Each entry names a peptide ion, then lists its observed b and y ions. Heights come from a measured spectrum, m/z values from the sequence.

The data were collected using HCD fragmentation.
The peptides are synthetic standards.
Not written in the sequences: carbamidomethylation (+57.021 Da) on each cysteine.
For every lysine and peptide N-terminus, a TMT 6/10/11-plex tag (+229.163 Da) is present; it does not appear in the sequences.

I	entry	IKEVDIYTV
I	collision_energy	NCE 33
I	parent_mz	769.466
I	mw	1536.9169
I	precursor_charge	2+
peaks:
219.134 <9.0> y2
343.254 <3.0> b1
382.197 <2.0> y3
464.815 <6.0> b4²⁺
522.329 <100.0> b5²⁺
578.871 <48.0> b6²⁺
660.402 <49.0> b7²⁺
710.926 <25.0> b8²⁺
829.555 <2.0> b3
928.623 <2.0> b4
1043.650 <8.0> b5
1156.734 <5.0> b6
1319.797 <3.0> b7
$$$$

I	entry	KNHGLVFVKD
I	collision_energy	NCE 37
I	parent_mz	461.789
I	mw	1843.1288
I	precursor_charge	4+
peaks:
134.045 <2.0> y1
280.181 <23.0> b3³⁺
294.218 <1.0> b1²⁺
299.189 <39.0> b4³⁺
336.883 <9.0> b5³⁺
351.239 <17.0> b2²⁺
369.906 <1.0> b6³⁺
419.769 <15.0> b3²⁺
448.279 <100.0> b4²⁺
491.303 <60.0> y2
504.821 <65.0> b5²⁺
554.356 <31.0> b6²⁺
590.371 <17.0> y3
627.890 <4.0> b7²⁺
737.440 <11.0> y4
836.508 <2.0> y5
$$$$

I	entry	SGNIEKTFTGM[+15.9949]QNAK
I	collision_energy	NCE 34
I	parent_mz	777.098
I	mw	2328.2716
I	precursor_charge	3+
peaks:
317.202 <28.6> b1
374.224 <14.3> b2
376.276 <100.0> y1
447.313 <50.0> y2
488.267 <35.7> b3
544.329 <64.3> b6²⁺
561.356 <50.0> y3
594.853 <64.3> b7²⁺
601.351 <28.6> b4
668.387 <71.4> b8²⁺
689.414 <42.8> y4
718.911 <71.4> b9²⁺
730.393 <50.0> b5
747.422 <64.3> b10²⁺
800.450 <14.3> y10²⁺
820.940 <14.3> b11²⁺
893.471 <14.3> y6
941.990 <7.1> b13²⁺
977.509 <7.1> b14²⁺
$$$$

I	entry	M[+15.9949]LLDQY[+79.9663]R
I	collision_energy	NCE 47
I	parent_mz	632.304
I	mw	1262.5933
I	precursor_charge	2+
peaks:
175.119 <100.0> y1
377.206 <17.0> b1
418.149 <14.0> y2
490.290 <10.0> b2
546.207 <86.0> y3
603.374 <1.0> b3
661.234 <12.0> y4
718.401 <2.0> b4
774.318 <10.0> y5
887.402 <9.0> y6
$$$$

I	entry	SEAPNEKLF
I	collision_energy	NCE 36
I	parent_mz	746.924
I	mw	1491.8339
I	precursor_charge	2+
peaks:
317.202 <26.0> b1
446.245 <91.0> b2
488.787 <2.0> y6²⁺
517.282 <72.0> b3
607.843 <66.0> b7²⁺
614.335 <3.0> b4
636.428 <36.0> y3
664.385 <38.0> b8²⁺
728.378 <15.0> b5
765.471 <14.0> y4
857.420 <37.0> b6
879.514 <10.0> y5
976.567 <100.0> y6
1047.604 <41.0> y7
1176.646 <16.0> y8
$$$$

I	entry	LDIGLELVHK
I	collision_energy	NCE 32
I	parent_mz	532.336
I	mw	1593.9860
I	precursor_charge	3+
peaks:
257.171 <78.0> y2²⁺
306.705 <19.0> y3²⁺
343.254 <2.0> b1
363.247 <12.0> y4²⁺
376.276 <41.0> y1
427.768 <4.0> y5²⁺
458.281 <9.0> b2
512.821 <1.0> y7²⁺
513.335 <100.0> y2
569.363 <5.0> y8²⁺
571.365 <5.0> b3
610.366 <6.0> b9²⁺
612.403 <26.0> y3
626.877 <1.0> y9²⁺
628.387 <28.0> b4
725.487 <7.0> y4
741.471 <26.0> b5
854.530 <3.0> y5
870.513 <75.0> b6
983.597 <40.0> b7
1082.666 <21.0> b8
$$$$